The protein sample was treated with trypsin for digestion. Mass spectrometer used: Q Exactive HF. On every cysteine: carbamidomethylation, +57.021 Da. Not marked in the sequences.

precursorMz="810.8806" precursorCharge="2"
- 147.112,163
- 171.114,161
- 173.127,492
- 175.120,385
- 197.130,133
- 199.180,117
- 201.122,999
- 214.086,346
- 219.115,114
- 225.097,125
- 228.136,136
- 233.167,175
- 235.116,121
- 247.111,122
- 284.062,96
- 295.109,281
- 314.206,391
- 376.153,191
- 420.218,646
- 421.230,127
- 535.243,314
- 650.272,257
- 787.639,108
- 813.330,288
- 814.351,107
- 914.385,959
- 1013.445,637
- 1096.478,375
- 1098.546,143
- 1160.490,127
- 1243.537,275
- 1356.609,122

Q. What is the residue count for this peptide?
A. Residues: 14.

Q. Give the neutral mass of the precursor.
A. With 1.00728 as the proton mass, (m/z − 1.00728) × 2 = 1619.747 Da.

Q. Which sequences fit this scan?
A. SLLFM[Oxidation]VTYDDGSTR, probability 0.99

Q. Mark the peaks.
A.
175.120 y1
420.218 y4
535.243 y5
650.272 y6
813.330 y7
914.385 y8
1013.445 y9
1160.490 y10
201.122 b2
314.206 b3
1096.478 y10-CH4SO
173.127 a2
219.115 internal M[Oxidation]V-CO
247.111 internal M[Oxidation]V
295.109 internal FM[Oxidation]